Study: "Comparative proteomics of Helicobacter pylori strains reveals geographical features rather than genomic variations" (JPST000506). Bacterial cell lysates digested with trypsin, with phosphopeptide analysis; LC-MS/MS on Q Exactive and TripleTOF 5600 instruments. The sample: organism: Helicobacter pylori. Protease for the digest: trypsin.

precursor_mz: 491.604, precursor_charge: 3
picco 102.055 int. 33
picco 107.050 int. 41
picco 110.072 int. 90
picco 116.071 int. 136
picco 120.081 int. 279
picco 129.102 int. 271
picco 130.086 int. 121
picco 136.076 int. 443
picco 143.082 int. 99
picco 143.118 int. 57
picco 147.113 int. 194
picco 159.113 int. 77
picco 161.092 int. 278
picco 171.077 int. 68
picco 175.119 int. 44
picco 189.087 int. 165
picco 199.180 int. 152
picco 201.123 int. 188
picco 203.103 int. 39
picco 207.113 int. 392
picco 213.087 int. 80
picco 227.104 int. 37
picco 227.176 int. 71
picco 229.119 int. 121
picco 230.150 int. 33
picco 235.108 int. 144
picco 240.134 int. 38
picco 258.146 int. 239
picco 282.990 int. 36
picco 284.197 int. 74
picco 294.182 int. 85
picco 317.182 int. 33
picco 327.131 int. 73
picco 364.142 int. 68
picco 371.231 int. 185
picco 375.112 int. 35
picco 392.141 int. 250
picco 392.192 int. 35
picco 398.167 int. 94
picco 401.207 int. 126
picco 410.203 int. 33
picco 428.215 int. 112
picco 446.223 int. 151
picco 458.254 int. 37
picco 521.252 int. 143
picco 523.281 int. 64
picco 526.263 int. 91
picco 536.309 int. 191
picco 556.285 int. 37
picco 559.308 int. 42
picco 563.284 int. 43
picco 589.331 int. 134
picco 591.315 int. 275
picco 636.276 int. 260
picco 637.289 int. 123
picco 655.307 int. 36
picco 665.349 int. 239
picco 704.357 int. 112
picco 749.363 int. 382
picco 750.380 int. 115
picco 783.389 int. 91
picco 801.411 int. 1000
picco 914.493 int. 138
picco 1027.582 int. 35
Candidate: TSSGIIIPDNAKEK - confident, 99%
Elemental formula: C63H109N17O23; Bonds covered: 7 of 13; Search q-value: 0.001; From protein: Co-chaperonin GroES (groES, P0A0R3); Location: 21-34; Protein's organism: Helicobacter pylori; Residues the ladder does not order: T1-S2, S3-I5, N10-E13
Annotated peaks: 147.113 (y1), 589.331 (y5), 704.357 (y6), 801.411 (y7), 401.207 (y7²⁺), 914.493 (y8), 1027.582 (y9), 189.087 (b2), 446.223 (b5), 559.308 (b6), 129.102 (y1-H2O), 130.086 (y1-NH3), 258.146 (y2-H2O), 171.077 (b2-H2O), 428.215 (b5-H2O), 161.092 (a2), 284.197 (internal GII), 327.131 (internal PDN), 371.231 (internal SGII), 398.167 (internal PDNA), 526.263 (internal PDNAK), 655.307 (internal PDNAKE), 102.055 (E immonium)